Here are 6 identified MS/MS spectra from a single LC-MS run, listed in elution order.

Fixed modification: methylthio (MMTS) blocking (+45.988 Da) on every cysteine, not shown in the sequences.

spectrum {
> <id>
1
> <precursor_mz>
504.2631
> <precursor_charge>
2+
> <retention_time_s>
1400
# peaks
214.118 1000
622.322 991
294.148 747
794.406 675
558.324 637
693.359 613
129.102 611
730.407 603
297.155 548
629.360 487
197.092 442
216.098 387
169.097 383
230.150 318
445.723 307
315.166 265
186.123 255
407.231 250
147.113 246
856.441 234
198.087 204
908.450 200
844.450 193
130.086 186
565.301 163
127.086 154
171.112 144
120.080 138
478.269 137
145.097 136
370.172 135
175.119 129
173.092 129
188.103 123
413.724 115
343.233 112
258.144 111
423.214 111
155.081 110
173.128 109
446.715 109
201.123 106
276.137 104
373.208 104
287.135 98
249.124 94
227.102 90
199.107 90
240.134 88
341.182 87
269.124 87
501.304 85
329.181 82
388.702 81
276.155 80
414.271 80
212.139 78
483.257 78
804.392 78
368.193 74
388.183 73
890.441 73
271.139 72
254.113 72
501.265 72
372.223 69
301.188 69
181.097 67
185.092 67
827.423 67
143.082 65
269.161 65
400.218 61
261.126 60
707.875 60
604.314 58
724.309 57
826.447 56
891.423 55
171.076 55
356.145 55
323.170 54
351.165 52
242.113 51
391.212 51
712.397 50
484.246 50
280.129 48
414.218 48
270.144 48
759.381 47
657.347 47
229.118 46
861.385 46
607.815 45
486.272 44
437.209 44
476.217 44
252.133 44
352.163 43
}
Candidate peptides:
* VNTAGSAIM[Oxidation]K (99%)
PTMs: oxidation on M9 | Calculated mass: 1006.5117 Da | Backbone bonds with an ion: 9 of 9 | Stretches of unproven order: none
Explained peaks: 214.12 b2; 622.32 y6; 294.15 y2; 794.41 y8; 558.32 y6-CH4SO; 693.36 y7; 129.10 y1-H2O; 730.41 y8-CH4SO; 297.16 b3-H2O; 629.36 y7-CH4SO; 197.09 b2-NH3; 216.10 internal-NT; 230.15 y2-CH4SO; 445.72 y9-H2O++; 315.17 b3; 186.12 a2; 407.23 y3; 147.11 y1; 198.09 internal-NT-H2O; 908.45 y9; 844.45 y9-CH4SO; 130.09 y1-NH3; 565.30 y5; 478.27 y4; 145.10 internal-TA-CO; 173.09 internal-TA; 188.10 internal-NT-CO; 343.23 y3-CH4SO; 155.08 internal-TA-H2O; 276.14 y2-H2O; 287.14 internal-NTA; 269.12 internal-NTA-H2O; 501.30 y5-CH4SO; 329.18 internal-GSAI; 388.70 y8-H2O++; 414.27 y4-CH4SO; 368.19 b4-H2O; 890.44 y9-H2O; 261.13 internal-IM[Oxidation]; 604.31 y6-H2O; 891.42 y9-NH3

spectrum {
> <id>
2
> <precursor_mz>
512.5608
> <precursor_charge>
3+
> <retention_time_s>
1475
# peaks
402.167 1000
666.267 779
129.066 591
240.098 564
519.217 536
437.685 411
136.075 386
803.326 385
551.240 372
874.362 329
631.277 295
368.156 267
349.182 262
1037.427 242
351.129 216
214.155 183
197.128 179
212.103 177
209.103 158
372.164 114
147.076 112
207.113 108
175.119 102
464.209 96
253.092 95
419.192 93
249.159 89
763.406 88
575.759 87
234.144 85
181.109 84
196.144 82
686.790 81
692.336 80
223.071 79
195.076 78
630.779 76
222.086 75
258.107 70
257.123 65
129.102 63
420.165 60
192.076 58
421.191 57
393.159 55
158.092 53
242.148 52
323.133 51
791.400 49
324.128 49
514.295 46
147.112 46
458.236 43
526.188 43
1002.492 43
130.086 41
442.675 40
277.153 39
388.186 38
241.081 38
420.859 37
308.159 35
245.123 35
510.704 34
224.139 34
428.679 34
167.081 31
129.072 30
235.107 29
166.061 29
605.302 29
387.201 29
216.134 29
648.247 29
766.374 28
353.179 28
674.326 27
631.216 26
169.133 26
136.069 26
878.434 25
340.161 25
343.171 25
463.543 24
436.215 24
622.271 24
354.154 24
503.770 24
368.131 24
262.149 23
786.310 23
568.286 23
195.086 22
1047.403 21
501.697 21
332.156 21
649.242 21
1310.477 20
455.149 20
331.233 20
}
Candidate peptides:
* EQQIYAHDSDSSR (99%)
PTMs: none | Calculated mass: 1534.6648 Da | Backbone bonds with an ion: 11 of 12 | Taxon: Marchantia polymorpha | Stretches of unproven order: E1-Q2
Explained peaks: 402.17 y7++; 666.27 y6; 240.10 b2-H2O; 519.22 y9++; 437.69 y8++; 136.08 Y immonium; 803.33 y7; 551.24 y5; 874.36 y8; 631.28 y11-NH3++; 368.16 b3-H2O; 349.18 y3; 1037.43 y9; 214.16 internal-QI-CO; 209.10 internal-AH; 372.16 internal-YAH; 207.11 internal-YA-CO; 175.12 y1; 464.21 y4; 253.09 internal-HD; 249.16 internal-IY-CO; 575.76 y10++; 181.11 internal-AH-CO; 630.78 y11-H2O++; 258.11 b2; 257.12 internal-QQ; 393.16 y7-H2O++; 158.09 y1-NH3; 242.15 internal-QI; 324.13 internal-AHD; 277.15 internal-IY; 241.08 b2-NH3; 245.12 y2-NH3; 510.70 y9-NH3++; 428.68 y8-H2O++; 235.11 internal-YA; 262.15 y2; 332.16 y3-NH3; 649.24 y6-NH3; 455.15 internal-HDSD
Apparently also in the isolation window: RADVYSVSK [z=2] - 147.11 y1; 234.14 y2; 343.17 b3; 605.30 b5; 692.34 b6; 791.40 b7; 878.43 b8

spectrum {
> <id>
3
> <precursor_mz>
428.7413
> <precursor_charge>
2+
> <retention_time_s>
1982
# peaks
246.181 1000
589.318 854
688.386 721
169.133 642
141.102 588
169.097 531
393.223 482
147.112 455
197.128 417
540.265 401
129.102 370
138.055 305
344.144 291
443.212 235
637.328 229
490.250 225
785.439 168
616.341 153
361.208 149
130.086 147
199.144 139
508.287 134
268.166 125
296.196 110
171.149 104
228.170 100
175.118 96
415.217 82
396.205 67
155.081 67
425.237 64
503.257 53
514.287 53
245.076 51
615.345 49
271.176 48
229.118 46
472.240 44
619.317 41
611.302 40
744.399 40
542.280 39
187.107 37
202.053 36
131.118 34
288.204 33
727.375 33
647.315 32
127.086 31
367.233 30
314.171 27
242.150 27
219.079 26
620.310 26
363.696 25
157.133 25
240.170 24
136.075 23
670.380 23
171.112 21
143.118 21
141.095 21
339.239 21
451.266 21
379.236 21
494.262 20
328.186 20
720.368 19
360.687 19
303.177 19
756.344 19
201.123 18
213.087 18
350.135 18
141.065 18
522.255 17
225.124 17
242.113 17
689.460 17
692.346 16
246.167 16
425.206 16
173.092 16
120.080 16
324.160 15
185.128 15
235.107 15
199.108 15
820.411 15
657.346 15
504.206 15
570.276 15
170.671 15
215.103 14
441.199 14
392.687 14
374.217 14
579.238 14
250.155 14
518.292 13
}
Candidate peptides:
* APVVEDVK (99%)
PTMs: none | Calculated mass: 855.4702 Da | Backbone bonds with an ion: 7 of 7 | Stretches of unproven order: none
Explained peaks: 246.18 y2; 589.32 y5; 688.39 y6; 169.13 internal-PV-CO; 141.10 a2; 169.10 b2; 393.22 y7++; 147.11 y1; 197.13 internal-PV; 540.27 internal-PVVED; 129.10 y1-H2O; 344.14 internal-VED; 443.21 internal-VVED; 490.25 y4; 785.44 y7; 361.21 y3; 130.09 y1-NH3; 199.14 internal-VV; 268.17 b3; 296.20 internal-PVV; 171.15 internal-VV-CO; 228.17 y2-H2O; 425.24 internal-PVVE; 245.08 internal-ED; 229.12 internal-VE; 472.24 y4-H2O; 611.30 b6; 187.11 internal-DV-CO; 367.23 b4; 240.17 a3; 670.38 y6-H2O; 339.24 a4; 328.19 internal-VVE; 201.12 internal-VE-CO; 215.10 internal-DV; 250.16 b3-H2O

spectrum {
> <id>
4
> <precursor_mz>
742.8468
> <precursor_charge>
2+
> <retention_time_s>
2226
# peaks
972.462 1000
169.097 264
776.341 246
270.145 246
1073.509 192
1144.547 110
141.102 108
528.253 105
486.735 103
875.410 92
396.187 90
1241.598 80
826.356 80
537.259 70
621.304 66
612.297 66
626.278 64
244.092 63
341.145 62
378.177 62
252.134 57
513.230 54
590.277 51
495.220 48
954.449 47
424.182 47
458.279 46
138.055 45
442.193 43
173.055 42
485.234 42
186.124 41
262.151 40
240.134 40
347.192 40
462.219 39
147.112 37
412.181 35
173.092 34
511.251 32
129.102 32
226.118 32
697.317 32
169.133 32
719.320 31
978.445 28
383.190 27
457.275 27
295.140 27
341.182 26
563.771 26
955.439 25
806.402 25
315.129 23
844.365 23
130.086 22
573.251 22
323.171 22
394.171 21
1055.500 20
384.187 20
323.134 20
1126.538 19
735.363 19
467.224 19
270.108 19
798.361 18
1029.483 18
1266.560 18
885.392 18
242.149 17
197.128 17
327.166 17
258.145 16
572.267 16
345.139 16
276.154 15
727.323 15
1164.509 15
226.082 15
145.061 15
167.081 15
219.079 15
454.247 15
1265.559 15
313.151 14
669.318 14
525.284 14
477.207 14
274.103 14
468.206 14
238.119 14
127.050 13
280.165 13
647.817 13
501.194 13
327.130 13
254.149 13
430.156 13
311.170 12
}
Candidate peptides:
* GDAPATPVGEQDAEK (99%)
PTMs: none | Calculated mass: 1483.6791 Da | Backbone bonds with an ion: 13 of 14 | Taxon: Marchantia polymorpha | Stretches of unproven order: G1-D2
Explained peaks: 972.46 y9; 169.10 internal-AP; 776.34 y7; 270.15 internal-PAT; 1073.51 y10; 1144.55 y11; 141.10 internal-AP-CO; 528.25 y10-H2O++; 486.74 y9++; 875.41 y8; 1241.60 y12; 537.26 y10++; 621.30 y12++; 612.30 y12-H2O++; 626.28 internal-PVGEQD; 244.09 b3; 341.15 b4; 252.13 internal-PAT-H2O; 513.23 b6; 590.28 y5; 495.22 b6-H2O; 954.45 y9-H2O; 173.06 b2; 485.23 a6; 240.13 internal-APA; 347.19 y3; 462.22 y4; 147.11 y1; 412.18 b5; 173.09 internal-AT; 511.25 internal-PVGEQ; 129.10 y1-H2O; 169.13 internal-PV-CO; 719.32 y6; 383.19 internal-PVGE; 341.18 internal-APAT; 563.77 y11-H2O++; 955.44 y9-NH3; 315.13 internal-GEQ; 130.09 y1-NH3; 573.25 y5-NH3; 394.17 b5-H2O; 1055.50 y10-H2O; 384.19 a5; 323.13 b4-H2O; 1126.54 y11-H2O; 197.13 internal-PV; 258.15 y2-H2O; 572.27 y5-H2O; 276.15 y2; 226.08 b3-H2O; 145.06 a2; 313.15 a4; 647.82 y13-H2O++; 254.15 internal-PVG; 430.16 internal-GEQD

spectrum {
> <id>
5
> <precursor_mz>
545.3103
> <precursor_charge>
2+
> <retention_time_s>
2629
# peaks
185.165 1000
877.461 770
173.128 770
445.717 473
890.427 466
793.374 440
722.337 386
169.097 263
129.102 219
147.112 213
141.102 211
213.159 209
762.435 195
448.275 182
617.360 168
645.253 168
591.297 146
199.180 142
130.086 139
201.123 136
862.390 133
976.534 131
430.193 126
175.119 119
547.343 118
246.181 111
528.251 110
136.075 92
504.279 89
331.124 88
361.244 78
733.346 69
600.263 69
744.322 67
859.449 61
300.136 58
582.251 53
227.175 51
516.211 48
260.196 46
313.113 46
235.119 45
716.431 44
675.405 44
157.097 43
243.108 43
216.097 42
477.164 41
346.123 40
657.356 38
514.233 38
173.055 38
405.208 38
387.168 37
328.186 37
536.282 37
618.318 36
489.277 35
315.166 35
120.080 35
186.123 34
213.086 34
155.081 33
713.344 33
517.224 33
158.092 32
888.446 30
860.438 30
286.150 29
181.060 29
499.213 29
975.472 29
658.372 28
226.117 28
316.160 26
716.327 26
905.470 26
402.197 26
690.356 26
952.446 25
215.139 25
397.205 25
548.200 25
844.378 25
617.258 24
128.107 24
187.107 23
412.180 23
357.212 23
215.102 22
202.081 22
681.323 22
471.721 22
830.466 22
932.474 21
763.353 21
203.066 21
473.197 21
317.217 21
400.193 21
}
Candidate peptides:
* LVDSQVSTIK (99%)
PTMs: none | Calculated mass: 1088.6077 Da | Backbone bonds with an ion: 9 of 9 | Stretches of unproven order: none
Explained peaks: 185.17 a2; 877.46 y8; 129.10 y1-H2O; 147.11 y1; 213.16 b2; 762.44 y7; 448.28 y4; 130.09 y1-NH3; 976.53 y9; 430.19 internal-VDSQ; 547.34 y5; 331.12 internal-DSQ; 361.24 y3; 859.45 y8-H2O; 260.20 y2; 313.11 internal-DSQ-H2O; 675.41 y6; 328.19 b3; 315.17 internal-SQV; 860.44 y8-NH3; 658.37 y6-NH3; 402.20 internal-SQVS; 397.21 b4-H2O

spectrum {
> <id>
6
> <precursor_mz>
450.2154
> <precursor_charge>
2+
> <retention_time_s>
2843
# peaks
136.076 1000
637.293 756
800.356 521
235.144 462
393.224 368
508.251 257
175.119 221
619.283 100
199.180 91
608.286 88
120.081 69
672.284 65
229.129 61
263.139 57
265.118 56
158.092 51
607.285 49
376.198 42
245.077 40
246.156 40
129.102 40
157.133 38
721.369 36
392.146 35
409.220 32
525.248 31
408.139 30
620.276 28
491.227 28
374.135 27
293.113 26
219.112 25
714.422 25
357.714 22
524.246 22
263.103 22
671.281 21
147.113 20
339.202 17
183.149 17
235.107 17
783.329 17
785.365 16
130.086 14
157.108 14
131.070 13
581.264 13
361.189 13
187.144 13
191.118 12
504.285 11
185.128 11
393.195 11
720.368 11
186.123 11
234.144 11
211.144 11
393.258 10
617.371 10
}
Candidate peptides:
* VYEDFAR (99%)
PTMs: none | Calculated mass: 898.4185 Da | Backbone bonds with an ion: 6 of 6 | Taxon: Marchantia polymorpha | Stretches of unproven order: none
Explained peaks: 136.08 Y immonium; 637.29 y5; 800.36 y6; 235.14 a2; 393.22 y3; 508.25 y4; 175.12 y1; 619.28 y5-H2O; 120.08 F immonium; 229.13 y2-NH3; 263.14 b2; 265.12 internal-YE-CO; 158.09 y1-NH3; 376.20 y3-NH3; 245.08 internal-ED; 246.16 y2; 392.15 internal-EDF; 408.14 internal-YED; 491.23 y4-NH3; 374.14 internal-EDF-H2O; 293.11 internal-YE; 219.11 internal-FA; 263.10 internal-DF; 235.11 internal-DF-CO; 783.33 y6-NH3; 157.11 y1-H2O; 191.12 internal-FA-CO

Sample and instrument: In terms of species, the sample is from Marchantia polymorpha. Protein digestion was performed with trypsin. The fragmentation method was HCD, and the measurements were made on Orbitrap Exploris 480.